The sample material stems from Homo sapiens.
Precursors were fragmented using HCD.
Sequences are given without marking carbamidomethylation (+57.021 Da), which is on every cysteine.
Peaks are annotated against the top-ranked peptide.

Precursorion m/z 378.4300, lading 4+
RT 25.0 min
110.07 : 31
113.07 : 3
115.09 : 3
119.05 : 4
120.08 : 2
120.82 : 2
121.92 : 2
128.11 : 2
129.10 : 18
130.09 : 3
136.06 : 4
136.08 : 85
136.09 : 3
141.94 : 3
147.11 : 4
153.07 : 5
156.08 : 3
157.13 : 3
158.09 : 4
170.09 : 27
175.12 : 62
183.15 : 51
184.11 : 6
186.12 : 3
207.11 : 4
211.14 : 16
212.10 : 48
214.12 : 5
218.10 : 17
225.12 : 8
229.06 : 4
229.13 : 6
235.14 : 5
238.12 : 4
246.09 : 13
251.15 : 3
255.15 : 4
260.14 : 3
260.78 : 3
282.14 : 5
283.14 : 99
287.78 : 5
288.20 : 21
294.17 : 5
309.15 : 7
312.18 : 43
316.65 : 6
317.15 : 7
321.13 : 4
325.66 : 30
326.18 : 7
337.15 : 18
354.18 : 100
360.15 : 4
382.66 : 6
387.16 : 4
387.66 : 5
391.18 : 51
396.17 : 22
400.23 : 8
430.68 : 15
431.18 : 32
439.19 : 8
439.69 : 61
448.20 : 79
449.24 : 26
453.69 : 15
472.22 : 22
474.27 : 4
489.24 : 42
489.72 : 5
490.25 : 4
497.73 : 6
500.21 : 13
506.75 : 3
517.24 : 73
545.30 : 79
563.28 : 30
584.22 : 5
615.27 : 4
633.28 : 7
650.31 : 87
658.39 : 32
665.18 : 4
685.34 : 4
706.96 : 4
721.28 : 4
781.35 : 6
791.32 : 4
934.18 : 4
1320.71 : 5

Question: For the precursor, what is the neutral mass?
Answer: First m/z − 1.00728, then × 4: 1509.691 Da.

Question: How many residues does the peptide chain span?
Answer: Peptide length = 13 residues.

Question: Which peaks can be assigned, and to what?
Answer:
- 175.12: y1 +R
- 312.18: y2 +H
- 225.12: y3++ +H
- 563.28: y4 +N
- 282.14: y4++
- 650.31: y5 +S
- 325.66: y5++
- 781.35: y6 +M
- 391.18: y6++
- 448.20: y7++ +N
- 497.73: y8++ +V
- 212.10: b2 +PN
- 283.14: b3 +A
- 354.18: b4 +A
- 517.24: b5 +Y
- 158.09: y1-NH3
- 294.17: y2-H2O
- 633.28: y5-NH3
- 316.65: y5-H2O++
- 317.15: y5-NH3++
- 382.66: y6-NH3++
- 439.19: y7-H2O++
- 439.69: y7-NH3++
- 337.15: b4-NH3
- 500.21: b5-NH3
- 184.11: a2
- 255.15: a3
- 326.18: a4
- 186.12: internal VN-CO
- 214.12: internal VN
- 218.10: internal NM-CO
- 246.09: internal NM
- 110.07: Imm-H
- 136.08: Imm-Y

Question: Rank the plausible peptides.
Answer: PNAAYVNMSNHHR, probability 99%